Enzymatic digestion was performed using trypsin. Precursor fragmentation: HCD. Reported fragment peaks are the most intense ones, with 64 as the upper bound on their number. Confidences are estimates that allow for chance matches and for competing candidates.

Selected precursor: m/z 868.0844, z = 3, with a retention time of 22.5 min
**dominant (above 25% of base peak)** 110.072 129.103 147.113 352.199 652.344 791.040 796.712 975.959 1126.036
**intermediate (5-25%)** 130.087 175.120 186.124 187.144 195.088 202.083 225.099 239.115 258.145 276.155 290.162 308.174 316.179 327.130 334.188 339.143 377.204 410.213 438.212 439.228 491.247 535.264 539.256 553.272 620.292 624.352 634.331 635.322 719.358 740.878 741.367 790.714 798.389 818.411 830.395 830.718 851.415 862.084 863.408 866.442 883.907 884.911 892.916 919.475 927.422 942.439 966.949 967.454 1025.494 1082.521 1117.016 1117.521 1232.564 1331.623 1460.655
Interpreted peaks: y1 = 147.11, y2 = 276.16, y3 = 377.20, y4 = 491.25, y5 = 620.29, y6 = 719.36, y8 = 919.48, y13^2+ = 740.88, y14^2+ = 798.39, y16^2+ = 927.42, y17^2+ = 975.96, y18^2+ = 1025.49, y19^2+ = 1082.52, y20^2+ = 1126.04, y21^3+ = 796.71, y22^3+ = 830.40, b3 = 352.20, b4 = 439.23, b5 = 553.27, b6 = 652.34, b16^2+ = 892.92, b17^2+ = 942.44, y1-H2O = 129.10, y1-NH3 = 130.09, y2-H2O = 258.15, y17-H2O^2+ = 966.95, y17-NH3^2+ = 967.45, y20-H2O^2+ = 1117.02, y20-NH3^2+ = 1117.52, b3-H2O = 334.19, b5-H2O = 535.26, b6-H2O = 634.33, b6-NH3 = 635.32, b16-H2O^2+ = 883.91, a2 = 187.14, a6 = 624.35, prec-H2O^3+ = 862.08, SN internal = 202.08, HS internal = 225.10, TH internal = 239.12, HSN internal = 339.14, HSNV internal = 438.21, imm(H) = 110.07
Proposed peptide: LTHSNVPEEDRYGNATVVENTEK (almost certain, 99%)
Modifications: none
Mass error: +0.3 ppm
Intensity explained: 81%
Cleavages seen: 17 of 22
Neutral mass: 2601.231 Da
Residues whose order the peaks leave open: R11-A15